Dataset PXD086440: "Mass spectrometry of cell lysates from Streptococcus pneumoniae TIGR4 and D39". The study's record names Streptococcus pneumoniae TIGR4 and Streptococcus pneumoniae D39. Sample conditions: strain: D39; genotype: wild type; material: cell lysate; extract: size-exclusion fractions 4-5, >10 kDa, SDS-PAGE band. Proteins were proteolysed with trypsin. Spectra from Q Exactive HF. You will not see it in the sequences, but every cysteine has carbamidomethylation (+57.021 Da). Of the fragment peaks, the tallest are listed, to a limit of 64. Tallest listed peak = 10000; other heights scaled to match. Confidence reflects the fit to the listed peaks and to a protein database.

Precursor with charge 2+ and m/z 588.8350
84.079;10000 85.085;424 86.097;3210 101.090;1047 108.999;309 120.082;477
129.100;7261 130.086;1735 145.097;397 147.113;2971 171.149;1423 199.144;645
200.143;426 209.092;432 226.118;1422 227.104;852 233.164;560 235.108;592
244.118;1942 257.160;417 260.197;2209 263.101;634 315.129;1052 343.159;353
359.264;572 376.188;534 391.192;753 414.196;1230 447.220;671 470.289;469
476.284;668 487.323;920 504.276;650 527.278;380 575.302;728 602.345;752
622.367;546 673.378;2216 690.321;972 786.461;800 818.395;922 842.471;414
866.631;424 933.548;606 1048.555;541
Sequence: KDFIADQVLK - 0.99
Modified residues: none; Theoretical neutral mass: 1175.6550 Da; Precursor mass error: +0.4 ppm; Share of listed intensity explained: 78%; From protein: UDP-glucose 6-dehydrogenase (cps2K, Q9ZIH8); Protein positions: 290-299; Organism: Streptococcus pneumoniae; Precursor neutral mass: 1175.655 Da; Order not fixed by the main ion series: none
Peak assignments: 84.079: immonium K-NH3, 86.097: immonium L/I, 120.082: immonium F, 129.100: y1-H2O, 130.086: y1-NH3, 147.113: y1, 226.118: b2-H2O, 227.104: b2-NH3, 260.197: y2, 315.129: int ADQ, 343.159: int DQV, 359.264: y3, 391.192: b3, 414.196: int ADQV, 447.220: int DFIA, 470.289: y4-NH3, 476.284: a4, 487.323: y4, 504.276: b4, 575.302: b5, 602.345: y5, 673.378: y6, 786.461: y7, 818.395: b7, 933.548: y8, 1048.555: y9